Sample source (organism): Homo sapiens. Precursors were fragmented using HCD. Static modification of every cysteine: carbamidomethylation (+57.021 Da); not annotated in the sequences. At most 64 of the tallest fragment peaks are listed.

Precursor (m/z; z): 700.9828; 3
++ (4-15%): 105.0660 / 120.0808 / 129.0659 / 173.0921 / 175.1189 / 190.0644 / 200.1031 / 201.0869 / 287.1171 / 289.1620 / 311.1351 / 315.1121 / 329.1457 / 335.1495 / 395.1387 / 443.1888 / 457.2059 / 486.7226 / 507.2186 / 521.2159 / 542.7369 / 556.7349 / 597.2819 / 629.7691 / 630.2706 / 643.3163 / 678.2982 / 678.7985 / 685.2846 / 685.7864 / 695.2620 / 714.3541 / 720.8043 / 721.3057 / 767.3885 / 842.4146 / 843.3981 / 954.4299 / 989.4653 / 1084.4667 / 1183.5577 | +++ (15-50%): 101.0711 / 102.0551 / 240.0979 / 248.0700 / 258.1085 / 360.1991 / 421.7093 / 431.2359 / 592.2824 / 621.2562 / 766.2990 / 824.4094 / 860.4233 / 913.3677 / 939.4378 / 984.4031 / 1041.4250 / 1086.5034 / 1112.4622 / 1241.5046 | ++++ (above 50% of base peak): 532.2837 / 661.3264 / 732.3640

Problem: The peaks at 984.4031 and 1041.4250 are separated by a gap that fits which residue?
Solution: Spacing 57.0219 -> glycine (G), residue mass 57.0215.

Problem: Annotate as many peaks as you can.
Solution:
| m/z | ion |
|---|---|
| 175.1189 | y1 |
| 289.1620 | y2 |
| 360.1991 | y3 |
| 431.2359 | y4 |
| 532.2837 | y5 |
| 661.3264 | y6 |
| 732.3640 | y7 |
| 860.4233 | y8 |
| 989.4653 | y9 |
| 248.0700 | b2 |
| 395.1387 | b3 |
| 695.2620 | b5 |
| 766.2990 | b6 |
| 913.3677 | b7 |
| 984.4031 | b8 |
| 1041.4250 | b9 |
| 521.2159 | b9 2+ |
| 1112.4622 | b10 |
| 556.7349 | b10 2+ |
| 1241.5046 | b11 |
| 621.2562 | b11 2+ |
| 685.2846 | b12 2+ |
| 720.8043 | b13 2+ |
| 643.3163 | y6-H2O |
| 714.3541 | y7-H2O |
| 842.4146 | y8-H2O |
| 843.3981 | y8-NH3 |
| 421.7093 | y8-H2O 2+ |
| 486.7226 | y9-NH3 2+ |
| 1084.4667 | a10 |
| 129.0659 | internal AG |
| 173.0921 | internal TA |
| 200.1031 | internal QA |
| 201.0869 | internal AE |
| 240.0979 | internal EQ-H2O |
| 258.1085 | internal EQ |
| 311.1351 | internal AEQ-H2O |
| 329.1457 | internal AEQ |
| 101.0711 | imm Q |
| 102.0551 | imm E |
| 120.0808 | imm F |
| 685.7864 | b12 2+ isotope |
| 721.3057 | b13 2+ isotope |

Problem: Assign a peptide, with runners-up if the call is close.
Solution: {"SCFYHAFAGAEQAETAANR": "high"}

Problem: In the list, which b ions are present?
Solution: b2, b3, b5, b6, b7, b8, b9, b10, b11, b12 and b13.

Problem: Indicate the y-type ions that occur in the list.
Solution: y1, y2, y3, y4, y5, y6, y7, y8 and y9.